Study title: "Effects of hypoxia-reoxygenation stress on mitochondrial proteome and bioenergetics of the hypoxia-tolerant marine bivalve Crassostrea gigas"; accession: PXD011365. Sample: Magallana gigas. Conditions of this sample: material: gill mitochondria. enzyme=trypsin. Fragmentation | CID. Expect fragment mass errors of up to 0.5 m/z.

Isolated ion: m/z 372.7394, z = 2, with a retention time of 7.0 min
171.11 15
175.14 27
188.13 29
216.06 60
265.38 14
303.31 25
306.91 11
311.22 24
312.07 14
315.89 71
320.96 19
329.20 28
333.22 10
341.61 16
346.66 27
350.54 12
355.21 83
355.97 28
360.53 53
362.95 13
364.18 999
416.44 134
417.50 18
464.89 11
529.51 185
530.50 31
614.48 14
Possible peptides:
1) KSLLAGR | good
Intensity explained: 79%
From protein: DnaJ-like protein subfamily B member 11 (CGI_10028542, K1QA79)
Location: 1127-1133
Protein's organism: Magallana gigas
Stretches of unproven order: K1-S2, A5-G6
Fragment assignments:
175.14,y1
188.13,a2
216.06,b2
303.31,y3
311.22,b3-18
329.20,b3
364.18,parent-18^2
416.44,y4
417.50,y4 M+1
529.51,y5
530.50,y5 M+1